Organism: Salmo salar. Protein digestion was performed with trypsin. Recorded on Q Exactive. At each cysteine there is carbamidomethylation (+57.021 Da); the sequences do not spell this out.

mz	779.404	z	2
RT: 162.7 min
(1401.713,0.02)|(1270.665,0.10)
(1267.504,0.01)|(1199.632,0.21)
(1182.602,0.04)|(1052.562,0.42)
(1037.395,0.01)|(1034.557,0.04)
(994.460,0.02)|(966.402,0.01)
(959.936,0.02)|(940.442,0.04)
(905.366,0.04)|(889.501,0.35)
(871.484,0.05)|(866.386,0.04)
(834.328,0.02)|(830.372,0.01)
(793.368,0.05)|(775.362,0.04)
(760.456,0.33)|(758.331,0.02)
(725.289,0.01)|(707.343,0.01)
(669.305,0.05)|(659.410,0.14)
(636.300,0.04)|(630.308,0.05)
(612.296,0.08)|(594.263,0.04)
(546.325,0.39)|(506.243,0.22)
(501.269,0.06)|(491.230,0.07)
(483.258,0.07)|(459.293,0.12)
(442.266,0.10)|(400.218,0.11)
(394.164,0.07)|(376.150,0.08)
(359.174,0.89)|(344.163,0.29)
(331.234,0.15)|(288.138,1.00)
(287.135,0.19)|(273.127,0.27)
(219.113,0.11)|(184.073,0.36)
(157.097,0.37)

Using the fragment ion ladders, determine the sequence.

At charge 2+, a precursor m/z of 779.404 gives a neutral mass of 1556.793 Da.

y-ion ladder, read starting at the C-terminus, from H2O plus a proton (19.018):
y 331.234: +312.216 = possibly R + R
y 459.293: +128.059 = Q
y 546.325: +87.032 = S
y 659.410: +113.085 = L/I
y 760.456: +101.046 = T
y 889.501: +129.045 = E
y 1052.562: +163.061 = Y
y 1199.632: +147.070 = F
y 1270.665: +71.033 = A
y 1401.713: +131.048 = M
Remaining mass between the last y ion and MH+: 156.09 = possibly R, or G + V

In the b series, reading runs from the N-terminus and begins at a proton (1.007):
b 157.097: +156.090 = possibly R, or G + V
b 288.138: +131.041 = M
b 359.174: +71.036 = A
b 506.243: +147.069 = F
b 669.305: +163.062 = Y

Partial sequence: [156.090 Da]MAFYETLSQ[312.216 Da]. Read L as L or I.

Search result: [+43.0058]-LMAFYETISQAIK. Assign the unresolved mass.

Gap 156.090 -> [+43.0058]-L (156.090)
Gap 312.216 -> AIK (312.216)
Peptide mass: 1556.791 Da (calculated).

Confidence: 0.90
Interpreted peaks:
- 157.097: b1
- 219.113: int AF
- 287.135: int SQA
- 288.138: b2
- 331.234: y3
- 359.174: b3
- 376.150: int YET-H2O
- 394.164: int YET
- 400.218: int ISQA
- 442.266: y4-NH3
- 459.293: y4
- 506.243: b4
- 546.325: y5
- 659.410: y6
- 669.305: b5
- 760.456: y7
- 871.484: y8-H2O
- 889.501: y8
- 1034.557: y9-H2O
- 1052.562: y9
- 1182.602: y10-NH3
- 1199.632: y10
- 1270.665: y11
- 1401.713: y12